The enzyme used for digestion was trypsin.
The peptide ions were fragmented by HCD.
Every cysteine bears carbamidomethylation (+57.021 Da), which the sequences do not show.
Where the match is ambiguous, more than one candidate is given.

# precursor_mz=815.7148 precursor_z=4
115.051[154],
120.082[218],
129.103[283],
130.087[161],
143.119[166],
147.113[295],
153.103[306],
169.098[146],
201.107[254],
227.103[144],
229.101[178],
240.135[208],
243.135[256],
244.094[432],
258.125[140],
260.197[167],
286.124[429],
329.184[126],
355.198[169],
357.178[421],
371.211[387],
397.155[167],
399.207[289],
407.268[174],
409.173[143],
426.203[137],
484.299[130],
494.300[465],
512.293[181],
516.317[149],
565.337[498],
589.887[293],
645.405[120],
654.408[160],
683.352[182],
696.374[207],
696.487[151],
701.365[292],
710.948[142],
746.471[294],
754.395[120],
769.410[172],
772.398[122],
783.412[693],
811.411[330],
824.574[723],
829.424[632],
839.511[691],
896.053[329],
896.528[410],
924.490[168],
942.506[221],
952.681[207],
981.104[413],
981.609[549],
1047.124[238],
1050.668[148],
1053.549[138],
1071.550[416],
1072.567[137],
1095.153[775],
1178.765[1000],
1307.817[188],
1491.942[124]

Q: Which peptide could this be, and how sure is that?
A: APALGGSFAGLEPMGLLWALEPEKPLVRLVK
Confidence: 98%
Could also be: none in contention

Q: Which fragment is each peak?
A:
* 147.113 = y1
* 824.574 = y7
* 1178.765 = y10
* 589.887 = y10++
* 1307.817 = y11
* 654.408 = y11++
* 710.948 = y12++
* 1491.942 = y13
* 746.471 = y13++
* 839.511 = y14++
* 896.053 = y15++
* 981.104 = y17++
* 1095.153 = y19++
* 169.098 = b2
* 240.135 = b3
* 701.365 = b8
* 772.398 = b9
* 829.424 = b10
* 942.506 = b11
* 1071.550 = b12
* 129.103 = y1-H2O
* 130.087 = y1-NH3
* 645.405 = y11-H2O++
* 683.352 = b8-H2O
* 754.395 = b9-H2O
* 811.411 = b10-H2O
* 924.490 = b11-H2O
* 1053.549 = b12-H2O
* 115.051 = int GG
* 201.107 = int PM-CO
* 227.103 = int EP
* 229.101 = int PM
* 243.135 = int LE
* 258.125 = int WA
* 286.124 = int PMG
* 355.198 = int PEK
* 371.211 = int LWA
* 399.207 = int PMGL
* 512.293 = int PMGLL
* 565.337 = int PEKPL
* 120.082 = immonium F
* 981.609 = y17++ M+1

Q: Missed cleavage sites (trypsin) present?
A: The count is 1, after R28.

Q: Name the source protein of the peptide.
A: Acyl-coenzyme A thioesterase 1 (ACOT1, Q86TX2), residues 65 to 95 (not unique: other genes encoding it, 1).

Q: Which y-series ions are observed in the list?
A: y1, y7, y10, y11, y12, y13, y14, y15, y17 and y19.